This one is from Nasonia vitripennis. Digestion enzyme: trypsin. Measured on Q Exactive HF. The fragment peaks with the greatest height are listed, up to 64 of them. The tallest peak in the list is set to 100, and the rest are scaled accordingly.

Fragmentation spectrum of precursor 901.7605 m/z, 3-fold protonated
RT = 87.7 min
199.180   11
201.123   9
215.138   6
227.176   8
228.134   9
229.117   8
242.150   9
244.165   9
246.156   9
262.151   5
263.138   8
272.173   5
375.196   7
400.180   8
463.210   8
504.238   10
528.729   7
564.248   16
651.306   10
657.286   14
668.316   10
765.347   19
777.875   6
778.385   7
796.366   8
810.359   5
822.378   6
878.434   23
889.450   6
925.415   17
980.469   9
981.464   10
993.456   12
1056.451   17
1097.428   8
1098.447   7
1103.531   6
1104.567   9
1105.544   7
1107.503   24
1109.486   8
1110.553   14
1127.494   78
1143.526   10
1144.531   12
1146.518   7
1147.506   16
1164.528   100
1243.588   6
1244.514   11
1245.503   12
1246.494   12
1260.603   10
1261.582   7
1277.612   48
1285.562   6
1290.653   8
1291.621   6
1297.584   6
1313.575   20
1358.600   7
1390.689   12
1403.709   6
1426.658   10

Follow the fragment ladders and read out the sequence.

A neutral mass of 2702.260 Da follows from the precursor at m/z 901.7605 with charge 3+.

y series | from C-terminus | start H2O + H+ (19.018):
y2 246.156: +227.138 = possibly A + R, or L/I + N, or Q + V (order not shown)
y3 375.196: +129.040 = E
y4 504.238: +129.042 = E
y5 651.306: +147.068 = F
y6 765.347: +114.041 = N
y7 878.434: +113.087 = L/I
y8 993.456: +115.022 = D
y9 1107.503: +114.047 = N
y10 1164.528: +57.025 = G
y11 1277.612: +113.084 = L/I
y12 1390.689: +113.077 = L/I
Interval from the last y ion to the full peptide (MH+): 1312.58 = a gap that this step does not resolve

b ladder (N-terminus first), start = proton (1.007):
b ion 668.316: +667.309 = a gap that this step does not resolve
b ion 796.366: +128.050 = Q
b ion 925.415: +129.049 = E
b ion 1056.451: +131.036 = M
b ion 1127.494: +71.043 = A
b ion 1313.575: +186.081 = W
b ion 1426.658: +113.083 = L/I

Together the steps give [gap 667.309]QEMAWLLGNDLNFEE[gap 227.138], with each open stretch written as its mass. Read L as L or I.

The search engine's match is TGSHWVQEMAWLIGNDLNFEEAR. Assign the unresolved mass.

- TGSHWV: calculated 667.308, observed 667.309
- AR: calculated 227.138, observed 227.138
Peptide mass: 2702.255 Da (calculated).

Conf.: secure
Peak identities:
- 1164.528: y10
- 1127.494: b10
- 1277.612: y11
- 1107.503: y9
- 878.434: y7
- 1313.575: b11
- 765.347: y6
- 925.415: b8
- 1056.451: b9
- 564.248: b10++
- 1147.506: y10-NH3
- 657.286: b11++
- 993.456: y8
- 1390.689: y12
- 199.180: LI-CO internal
- 668.316: b6
- 651.306: y5
- 504.238: y4
- 1426.658: b12
- 228.134: VQ internal
- 246.156: y2
- 201.123: DL-CO internal
- 1109.486: b10-H2O
- 463.210: b8++
- 229.117: DL internal
- 227.176: LI internal
- 400.180: IGND internal
- 796.366: b7
- 1146.518: y10-H2O
- 375.196: y3
- 528.729: b9++